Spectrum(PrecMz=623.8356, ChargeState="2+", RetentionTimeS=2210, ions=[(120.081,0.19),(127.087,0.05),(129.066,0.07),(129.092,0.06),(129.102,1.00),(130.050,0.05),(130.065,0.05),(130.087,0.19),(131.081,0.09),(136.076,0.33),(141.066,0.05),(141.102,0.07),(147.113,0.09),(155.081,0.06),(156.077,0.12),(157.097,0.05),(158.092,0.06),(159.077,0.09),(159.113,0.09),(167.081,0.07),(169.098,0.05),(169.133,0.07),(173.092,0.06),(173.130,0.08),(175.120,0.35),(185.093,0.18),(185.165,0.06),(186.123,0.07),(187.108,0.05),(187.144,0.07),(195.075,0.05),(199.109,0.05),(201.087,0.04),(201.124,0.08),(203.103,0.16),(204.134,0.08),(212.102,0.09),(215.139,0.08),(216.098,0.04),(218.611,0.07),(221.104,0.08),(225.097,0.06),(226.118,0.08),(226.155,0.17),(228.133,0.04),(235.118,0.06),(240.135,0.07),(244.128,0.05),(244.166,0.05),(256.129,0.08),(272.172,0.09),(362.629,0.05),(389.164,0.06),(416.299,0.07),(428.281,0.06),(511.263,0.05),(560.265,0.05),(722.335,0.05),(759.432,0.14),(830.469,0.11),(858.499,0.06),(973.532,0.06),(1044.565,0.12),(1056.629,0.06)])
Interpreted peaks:
y1-NH3	158.092
y1	175.120
b2-H2O	185.093
b2	203.103
b3-H2O	256.129
b4	389.164
y3	416.299
y6	759.432
y7	858.499
y8	973.532
y9	1044.565
Candidate sequences:
1) TTADVEVDLKR (prob. 0.99)
Modifications: none | Chemical formula: C52H91N15O20 | Mass error: +0.1 ppm | Bond coverage: 6 of 10 | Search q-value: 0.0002 | Source protein: Oxidoreductase C1F5.03c (CNMCM8927_009652, A0AAN5YJS8) | Residues: 308-318 | Order not shown by the fragments: E6-D8, L9-K10

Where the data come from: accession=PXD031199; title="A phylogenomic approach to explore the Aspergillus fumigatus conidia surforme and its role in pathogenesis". The sample: material: conidial surface peptides (trypsin shaving); medium: potato dextrose agar. Enzyme used for proteolysis: trypsin. Measured on Q Exactive HF.